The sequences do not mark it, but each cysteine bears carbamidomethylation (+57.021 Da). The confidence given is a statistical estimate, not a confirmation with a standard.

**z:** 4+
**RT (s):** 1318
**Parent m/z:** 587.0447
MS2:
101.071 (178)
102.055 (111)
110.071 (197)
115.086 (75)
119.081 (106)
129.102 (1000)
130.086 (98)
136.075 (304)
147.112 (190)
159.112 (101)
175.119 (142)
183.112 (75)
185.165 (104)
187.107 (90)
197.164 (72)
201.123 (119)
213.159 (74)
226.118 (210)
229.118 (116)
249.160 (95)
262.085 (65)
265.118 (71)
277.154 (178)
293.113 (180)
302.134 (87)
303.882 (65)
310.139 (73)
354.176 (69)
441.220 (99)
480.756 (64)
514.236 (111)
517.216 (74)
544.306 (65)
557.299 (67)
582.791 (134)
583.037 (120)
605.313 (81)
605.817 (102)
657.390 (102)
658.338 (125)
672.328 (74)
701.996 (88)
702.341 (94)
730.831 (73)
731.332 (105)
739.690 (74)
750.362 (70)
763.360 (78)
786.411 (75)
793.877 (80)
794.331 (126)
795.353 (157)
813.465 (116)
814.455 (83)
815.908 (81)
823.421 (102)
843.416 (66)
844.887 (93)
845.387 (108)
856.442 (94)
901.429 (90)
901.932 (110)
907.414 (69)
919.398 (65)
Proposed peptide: KLSSQLVEHCQKLEEQM[Oxidation]NK 99%
Molecular formula: C97H165N29O34S2; Theoretical neutral mass: 2344.1515 Da; Mass error: -0.8 ppm; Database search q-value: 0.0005; Taxon: Homo sapiens; Residues the ladder does not order: S3-Q5, H9-K12, E14-N18
Interpreted peaks:
Imm-Q	101.07
Imm-E	102.06
Imm-H	110.07
y1-H2O	129.10
y1-NH3	130.09
y1	147.11
b5	544.31
parent-NH3⁴⁺	582.79
parent-NH3⁴⁺ M+1	583.04
b6	657.39
y17³⁺	702.00
y11²⁺	730.83
y11²⁺ M+1	731.33
y18³⁺	739.69
y6	794.33
y12²⁺	795.35
y7-CH4SO	843.42
y13²⁺	844.89
y13²⁺ M+1	845.39
y14²⁺	901.43
y14²⁺ M+1	901.93
y7	907.41

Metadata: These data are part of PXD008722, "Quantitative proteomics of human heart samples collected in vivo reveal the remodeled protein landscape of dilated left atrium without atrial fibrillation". Sample source (organism): Homo sapiens. Recorded for this sample: material: right atrium biopsy; clinical group: mitral valve regurgitation; fraction: 4. enzyme=trypsin. The instrument was Q Exactive, and the fragmentation method was HCD.